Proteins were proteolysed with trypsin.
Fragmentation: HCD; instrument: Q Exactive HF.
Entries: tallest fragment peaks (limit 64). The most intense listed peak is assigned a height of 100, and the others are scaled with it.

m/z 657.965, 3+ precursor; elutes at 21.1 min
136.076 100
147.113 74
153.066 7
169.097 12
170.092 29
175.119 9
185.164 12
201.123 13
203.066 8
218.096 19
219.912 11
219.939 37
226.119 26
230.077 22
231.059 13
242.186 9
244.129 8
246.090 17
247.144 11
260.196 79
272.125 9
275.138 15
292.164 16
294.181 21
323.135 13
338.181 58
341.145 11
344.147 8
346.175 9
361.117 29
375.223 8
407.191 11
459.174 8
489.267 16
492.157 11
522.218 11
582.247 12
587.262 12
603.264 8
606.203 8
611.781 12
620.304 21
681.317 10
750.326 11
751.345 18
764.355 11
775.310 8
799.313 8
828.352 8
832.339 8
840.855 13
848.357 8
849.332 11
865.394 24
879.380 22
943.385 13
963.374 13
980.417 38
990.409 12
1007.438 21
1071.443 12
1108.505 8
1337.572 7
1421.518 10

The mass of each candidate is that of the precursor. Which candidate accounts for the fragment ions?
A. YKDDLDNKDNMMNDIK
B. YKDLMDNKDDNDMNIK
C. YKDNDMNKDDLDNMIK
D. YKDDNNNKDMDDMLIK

Choice A, YKDDLDNKDNMMNDIK.

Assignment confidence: near certain, 99%
Interpreted peaks: [(136.076, "imm Y"), (260.196, "y2"), (147.113, "y1"), (980.417, "y8"), (361.117, "int. DNM"), (865.394, "y7"), (230.077, "int. DN"), (620.304, "y5"), (218.096, "int. NM-CO"), (751.345, "y6"), (246.090, "int. NM"), (489.267, "y4"), (292.164, "b2"), (275.138, "b2-NH3"), (231.059, "int. DD"), (840.855, "y14++"), (611.781, "y10++"), (407.191, "b3"), (750.326, "b6"), (522.218, "b4"), (492.157, "int. DNMM"), (242.186, "y2-H2O"), (375.223, "y3"), (848.357, "y7-NH3"), (203.066, "int. DD-CO"), (603.264, "y10-NH3++"), (244.129, "int. KD"), (832.339, "y14-NH3++"), (1108.505, "y9"), (344.147, "int. DDL"), (459.174, "int. DDLD"), (1337.572, "y11")]